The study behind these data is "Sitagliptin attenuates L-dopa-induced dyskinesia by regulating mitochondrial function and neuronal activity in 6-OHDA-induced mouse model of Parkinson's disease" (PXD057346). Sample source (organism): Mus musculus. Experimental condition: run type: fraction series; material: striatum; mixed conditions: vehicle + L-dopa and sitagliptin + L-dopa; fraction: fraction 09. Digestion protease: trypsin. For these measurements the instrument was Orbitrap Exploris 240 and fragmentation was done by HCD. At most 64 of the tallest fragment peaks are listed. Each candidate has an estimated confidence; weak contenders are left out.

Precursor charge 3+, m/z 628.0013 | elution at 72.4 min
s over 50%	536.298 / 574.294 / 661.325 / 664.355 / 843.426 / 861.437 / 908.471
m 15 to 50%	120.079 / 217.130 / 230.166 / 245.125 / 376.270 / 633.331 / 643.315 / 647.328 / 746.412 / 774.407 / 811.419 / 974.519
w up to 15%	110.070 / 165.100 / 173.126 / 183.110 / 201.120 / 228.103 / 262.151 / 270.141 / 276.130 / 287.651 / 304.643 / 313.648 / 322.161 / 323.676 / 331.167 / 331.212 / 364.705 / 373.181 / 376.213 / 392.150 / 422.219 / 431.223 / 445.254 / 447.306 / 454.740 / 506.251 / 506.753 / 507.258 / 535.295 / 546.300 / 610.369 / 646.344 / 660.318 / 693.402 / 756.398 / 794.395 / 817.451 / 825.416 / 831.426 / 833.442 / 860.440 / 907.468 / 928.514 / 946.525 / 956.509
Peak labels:
  376.270 y1 +K(tmt)
  536.298 y2 +C(cam)
  664.355 y3 +Q
  811.419 y4 +F
  908.471 y5 +P
  454.740 y5^2+
  331.212 b1 +(tmt)-T
  445.254 b2 +N
  574.294 b3 +E
  661.325 b4 +S
  774.407 b5 +I
  861.437 b6 +S
  974.519 b7 +L
  647.328 y3-17
  794.395 y4-17
  646.344 y9-17^2+
  643.315 b4-18
  756.398 b5-18
  843.426 b6-18
  956.509 b7-18
  546.300 a3
  633.331 a4
  746.412 a5
  833.442 a6
  946.525 a7
  173.126 internal SI-28
  183.110 internal SI-18
  201.120 internal SI
  217.130 internal PF-28
  245.125 internal PF
  276.130 internal FQ
  373.181 internal PFQ
  120.079 immonium F
  230.166 whole tag
Putative peptide: (tmt)-TNESISLPFQC(cam)K(tmt) (confidence 0.99)
Monoisotopic mass: 1881.0072 Da; Backbone bonds with an ion: 11 of 11; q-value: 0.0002; Precursor neutral mass: 1880.982 Da; Residues the ladder does not order: none